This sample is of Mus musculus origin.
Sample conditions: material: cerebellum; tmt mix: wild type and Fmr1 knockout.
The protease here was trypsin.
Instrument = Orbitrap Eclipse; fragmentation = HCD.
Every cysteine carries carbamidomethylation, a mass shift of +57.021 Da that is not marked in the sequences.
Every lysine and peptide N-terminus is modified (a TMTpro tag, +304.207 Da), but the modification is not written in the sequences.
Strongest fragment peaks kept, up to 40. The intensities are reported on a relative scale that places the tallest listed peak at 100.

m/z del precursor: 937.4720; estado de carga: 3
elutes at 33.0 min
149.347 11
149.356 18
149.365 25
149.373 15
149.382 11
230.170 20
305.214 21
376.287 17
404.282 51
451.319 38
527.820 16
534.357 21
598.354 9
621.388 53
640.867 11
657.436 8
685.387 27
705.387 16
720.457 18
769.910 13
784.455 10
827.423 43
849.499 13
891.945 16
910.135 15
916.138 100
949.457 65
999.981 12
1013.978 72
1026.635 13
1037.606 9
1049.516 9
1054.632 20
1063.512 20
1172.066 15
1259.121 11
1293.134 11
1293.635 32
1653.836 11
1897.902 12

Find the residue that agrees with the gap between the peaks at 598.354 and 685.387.
Difference 87.033, in line with serine (S) (residue mass 87.032).

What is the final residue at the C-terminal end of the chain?
The residue is lysine (K).

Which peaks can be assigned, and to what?
y1 +K	451.319
y2 +M[Oxidation]	598.354
y3 +S	685.387
y4 +V	784.455
b1 +V	404.282
b3 +PR	657.436
b7	1054.632
b7^2	527.820
b9^2 +PE	640.867
b10^2 +E	705.387
b11^2 +E	769.910
b12 +D	1653.836
b12^2	827.423
b13^2 +E	891.945
b14 +D	1897.902
b14^2	949.457
b15^2 +E	1013.978
b16^2 +V	1063.512
y2-CH4SO	534.357
y3-CH4SO	621.388
y4-CH4SO	720.457
y5-CH4SO	849.499
b7-NH3	1037.606
a1	376.287
a7	1026.635
prec-CH4SO^3	916.138
whole tag	305.214

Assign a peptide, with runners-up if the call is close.
VPRPTAQPEEEDEDEVSM[Oxidation]K
Estimated probability: 99%
Runners-up: none

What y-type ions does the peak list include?
y1, y2, y3 and y4.